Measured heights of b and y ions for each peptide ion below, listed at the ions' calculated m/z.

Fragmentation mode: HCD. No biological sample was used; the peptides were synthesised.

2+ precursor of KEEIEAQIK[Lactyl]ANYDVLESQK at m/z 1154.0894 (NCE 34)
147.113 100 y1
258.145 29 b2
362.203 58 y3
387.187 35 b3
491.246 43 y4
604.330 70 y5
828.410 49 b7
973.491 69 b16^2
1141.610 46 b9

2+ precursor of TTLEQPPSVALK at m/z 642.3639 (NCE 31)
147.113 44 y1
203.103 21 b2
260.197 22 y2
307.697 3 y6^2
316.187 6 b3
331.234 9 y3
356.224 7 y7^2
430.302 2 y4
445.229 17 b4
517.334 1 y5
573.288 1 b5
614.387 9 y6
711.440 100 y7
767.393 1 b7
839.499 7 y8
854.425 4 b8
968.541 15 y9
1081.625 6 y10

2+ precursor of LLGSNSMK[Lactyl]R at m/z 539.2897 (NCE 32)
175.119 49 y1
227.175 25 b2
284.197 2 b3
375.235 6 y2
426.206 5 y7^2
482.748 4 y8^2
506.276 14 y3
593.308 9 y4
703.344 4 b7
707.350 19 y5
794.383 15 y6
851.404 100 y7
903.460 1 b8
964.488 18 y8

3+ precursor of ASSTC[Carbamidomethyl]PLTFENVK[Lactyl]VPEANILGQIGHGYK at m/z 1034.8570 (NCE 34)
147.113 15 y1
159.076 14 b2
367.198 8 y3
504.257 16 y4
561.278 26 y5
674.362 20 y6
802.421 11 y7
859.442 41 y8
972.526 37 y9
1270.690 21 y12
1496.786 100 y14
1595.854 16 y15

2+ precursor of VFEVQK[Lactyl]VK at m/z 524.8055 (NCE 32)
147.113 23 y1
246.181 9 y2
247.144 49 b2
287.682 1 y4^2
337.216 3 y5^2
376.187 19 b3
401.737 2 y6^2
402.219 1 b6^2
446.297 25 y3
475.271 7 y7^2
574.356 23 y4
603.314 1 b5
673.424 51 y5
802.467 100 y6
949.535 36 y7

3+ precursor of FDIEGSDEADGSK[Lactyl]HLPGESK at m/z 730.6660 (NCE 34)
147.113 20 y1
234.145 21 y2
263.103 45 b2
376.187 10 b3
420.209 10 y4
505.229 5 b4
517.262 100 y5
630.346 18 y6
649.323 6 y12^2
713.844 5 y13^2
767.405 14 y7
771.358 5 y14^2
814.874 7 y15^2
843.384 18 y16^2
907.906 10 y17^2
967.521 11 y8
1111.574 14 y10
1226.601 10 y11
1297.638 7 y12

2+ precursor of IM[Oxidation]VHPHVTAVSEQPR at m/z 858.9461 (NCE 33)
175.119 6 y1
261.127 18 b2
272.172 10 y2
360.195 7 b3
400.230 4 y3
497.254 14 b4
562.296 5 y10^2
610.823 19 y11^2
616.305 5 y5
887.458 15 y8
986.527 15 y9
1123.585 15 y10
1220.638 100 y11
1357.697 6 y12